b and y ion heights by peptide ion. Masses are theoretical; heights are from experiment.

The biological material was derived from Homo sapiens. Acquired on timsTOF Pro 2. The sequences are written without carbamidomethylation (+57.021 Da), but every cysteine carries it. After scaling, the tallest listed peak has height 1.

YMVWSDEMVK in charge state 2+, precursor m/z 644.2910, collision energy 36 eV
295.111: 1.00 <b2>
708.323: 0.76 <y6>
894.403: 0.69 <y7>
506.264: 0.50 <y4>
993.471: 0.37 <y8>
377.222: 0.36 <y3>
1124.511: 0.35 <y9>
580.259: 0.24 <b4>
911.360: 0.11 <b7>

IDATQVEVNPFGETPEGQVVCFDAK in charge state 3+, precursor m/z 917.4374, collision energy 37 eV
890.914: 1.00 <y16^2>
675.822: 0.97 <y12^2>
768.854: 0.84 <y14^2>
625.298: 0.81 <y11^2>
740.343: 0.73 <y13^2>
628.330: 0.71 <b6>
1226.078: 0.64 <y22^2>
739.344: 0.61 <y6>
757.373: 0.61 <b7>
1061.991: 0.60 <y19^2>
480.245: 0.57 <y4>
947.936: 0.50 <y17^2>
529.262: 0.49 <b5>
1111.525: 0.49 <y20^2>
856.441: 0.48 <b8>
401.203: 0.47 <b4>
1249.588: 0.42 <y11>
333.177: 0.37 <y3>
1271.627: 0.35 <b12>
970.484: 0.34 <b9>
838.413: 0.32 <y7>
1214.605: 0.30 <b11>
1350.636: 0.22 <y12>
640.276: 0.17 <y5>

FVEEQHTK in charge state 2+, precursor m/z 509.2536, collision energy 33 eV
247.144: 1.00 <b2>
870.432: 0.89 <y7>
513.278: 0.46 <y4>
642.321: 0.46 <y5>
385.219: 0.40 <y3>
771.363: 0.31 <y6>

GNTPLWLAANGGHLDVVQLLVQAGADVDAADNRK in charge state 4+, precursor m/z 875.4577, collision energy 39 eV
789.385: 1.00 <y7>
1231.143: 0.75 <y24^2>
483.256: 0.71 <b5>
942.003: 0.70 <y18^2>
1038.537: 0.69 <b10>
603.321: 0.50 <y5>
888.453: 0.47 <y8>
828.439: 0.44 <y16^2>
715.355: 0.43 <y14^2>
853.457: 0.40 <b8>
979.018: 0.40 <b19^2>
1202.633: 0.39 <y23^2>
566.273: 0.36 <y11^2>
1049.050: 0.36 <y20^2>
417.257: 0.35 <y3>
1074.517: 0.31 <y10>
1131.539: 0.30 <y11>
1105.592: 0.28 <y21^2>
782.420: 0.25 <b7>
1359.202: 0.21 <y27^2>
1330.635: 0.20 <y13>
1202.576: 0.11 <y12>
1003.480: 0.08 <y9>

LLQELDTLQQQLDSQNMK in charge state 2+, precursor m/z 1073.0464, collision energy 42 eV
607.287: 1.00 <y5>
355.234: 0.99 <b3>
484.277: 0.93 <b4>
835.398: 0.90 <y7>
1182.636: 0.74 <b10>
813.435: 0.69 <b7>
1091.515: 0.53 <y9>
392.196: 0.49 <y3>
1219.574: 0.42 <y10>
1433.705: 0.38 <y12>
712.388: 0.25 <b6>
1332.658: 0.10 <y11>

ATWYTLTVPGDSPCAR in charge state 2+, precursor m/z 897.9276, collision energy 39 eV
762.320: 1.00 <y7>
1273.620: 0.71 <y12>
859.373: 0.51 <y8>
1172.573: 0.36 <y11>
837.414: 0.32 <b7>